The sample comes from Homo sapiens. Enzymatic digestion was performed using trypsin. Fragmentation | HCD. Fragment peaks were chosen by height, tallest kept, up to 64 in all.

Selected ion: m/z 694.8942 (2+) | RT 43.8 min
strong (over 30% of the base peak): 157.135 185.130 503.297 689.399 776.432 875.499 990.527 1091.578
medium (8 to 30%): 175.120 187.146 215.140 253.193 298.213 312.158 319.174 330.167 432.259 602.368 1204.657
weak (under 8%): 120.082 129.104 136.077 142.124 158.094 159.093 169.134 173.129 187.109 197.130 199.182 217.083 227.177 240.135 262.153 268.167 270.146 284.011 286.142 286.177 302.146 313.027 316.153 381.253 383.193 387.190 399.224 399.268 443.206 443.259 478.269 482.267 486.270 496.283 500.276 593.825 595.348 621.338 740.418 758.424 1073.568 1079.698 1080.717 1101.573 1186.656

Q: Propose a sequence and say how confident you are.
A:
1. ALLTN(deam)VSSVALGSR (0.99)

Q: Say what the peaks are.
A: 157.135 is a2, 158.094 is y1-NH3, 175.120 is y1, 185.130 is b2, 187.109 is int VS, 187.146 is int LT-CO, 197.130 is int LT-H2O, 199.182 is int LL-CO, 215.140 is int LT, 217.083 is int TN(deam), 227.177 is int LL, 262.153 is y2, 298.213 is b3, 302.146 is y3-NH3, 312.158 is int LTN(deam)-H2O, 316.153 is int TN(deam)V, 319.174 is y3, 330.167 is int LTN(deam), 381.253 is b4-H2O, 432.259 is y4, 486.270 is y5-NH3, 496.283 is b5-H2O, 503.297 is y5, 593.825 is y12-H2O 2+, 595.348 is b6-H2O, 602.368 is y6, 689.399 is y7, 758.424 is y8-H2O, 776.432 is y8, 875.499 is y9, 990.527 is y10, 1073.568 is y11-H2O, 1091.578 is y11, 1186.656 is y12-H2O, 1204.657 is y12

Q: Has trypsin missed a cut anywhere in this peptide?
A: No missed cleavages.

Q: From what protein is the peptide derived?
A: Multiple epidermal growth factor-like domains protein 8 (MEGF8, Q7Z7M0), residues 1267 to 1280.

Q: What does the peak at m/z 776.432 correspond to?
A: Peak m/z 776.432 -> y8: the last 8 residues (SSVALGSR), charge 1+.

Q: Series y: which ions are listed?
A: y1, y2, y3, y4, y5, y6, y7, y8, y9, y10, y11 and y12.